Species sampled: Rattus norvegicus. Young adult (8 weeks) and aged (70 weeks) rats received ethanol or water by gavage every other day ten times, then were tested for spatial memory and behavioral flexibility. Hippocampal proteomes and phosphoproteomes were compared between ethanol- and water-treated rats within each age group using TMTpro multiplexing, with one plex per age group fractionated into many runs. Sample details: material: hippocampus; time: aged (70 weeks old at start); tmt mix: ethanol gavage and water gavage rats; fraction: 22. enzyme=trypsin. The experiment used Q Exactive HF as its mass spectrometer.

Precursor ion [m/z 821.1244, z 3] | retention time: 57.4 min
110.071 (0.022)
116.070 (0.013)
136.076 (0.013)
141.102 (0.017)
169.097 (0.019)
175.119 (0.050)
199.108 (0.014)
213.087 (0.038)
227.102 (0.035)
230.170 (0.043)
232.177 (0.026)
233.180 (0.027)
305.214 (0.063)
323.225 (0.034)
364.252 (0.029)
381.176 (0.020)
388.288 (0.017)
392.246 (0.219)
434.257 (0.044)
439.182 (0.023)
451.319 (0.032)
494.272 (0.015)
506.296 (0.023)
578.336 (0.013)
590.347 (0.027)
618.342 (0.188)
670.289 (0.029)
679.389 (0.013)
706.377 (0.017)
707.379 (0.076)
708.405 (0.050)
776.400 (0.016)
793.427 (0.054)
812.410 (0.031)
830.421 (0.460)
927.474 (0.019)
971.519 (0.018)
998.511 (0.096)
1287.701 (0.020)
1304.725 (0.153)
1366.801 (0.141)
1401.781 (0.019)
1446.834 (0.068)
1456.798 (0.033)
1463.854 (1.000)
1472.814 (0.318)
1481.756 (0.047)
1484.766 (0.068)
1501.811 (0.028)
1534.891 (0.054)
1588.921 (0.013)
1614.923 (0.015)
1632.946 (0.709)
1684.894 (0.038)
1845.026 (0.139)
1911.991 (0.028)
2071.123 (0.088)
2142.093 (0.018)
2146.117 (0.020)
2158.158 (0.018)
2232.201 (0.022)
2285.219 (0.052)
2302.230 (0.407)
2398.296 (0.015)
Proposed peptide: (tmtpro)-SPEPDPAPPK(tmtpro)ETLTFAR
Conf.: 99%
Mods: a TMTpro tag on the N-terminus and a TMTpro tag on K10; Chemical formula: C99[13C]14H179N23[15N]4O33; Error: +0.2 ppm; Explained intensity: 49%; Observed mass: 2460.351 Da
Fragment annotation: 175.119 (y1 +R); 494.272 (y4 +TFA); 708.405 (y6 +TL); 1366.801 (y9 +PK(tmtpro)E); 1463.854 (y10 +P); 1534.891 (y11 +A); 392.246 (b1 +(tmtpro)-S); 618.342 (b3 +PE); 830.421 (b5 +PD); 927.474 (b6 +P); 998.511 (b7 +A); 1446.834 (y10-NH3); 1614.923 (y12-NH3); 812.410 (b5-H2O); 364.252 (a1); 590.347 (a3); 141.102 (int(PA-CO)); 169.097 (int(PA)); 199.108 (int(PE-CO)); 213.087 (int(PD)); 227.102 (int(PE)); 381.176 (int(PDPA)); 439.182 (int(PEPD)); 305.214 (cleaved tag)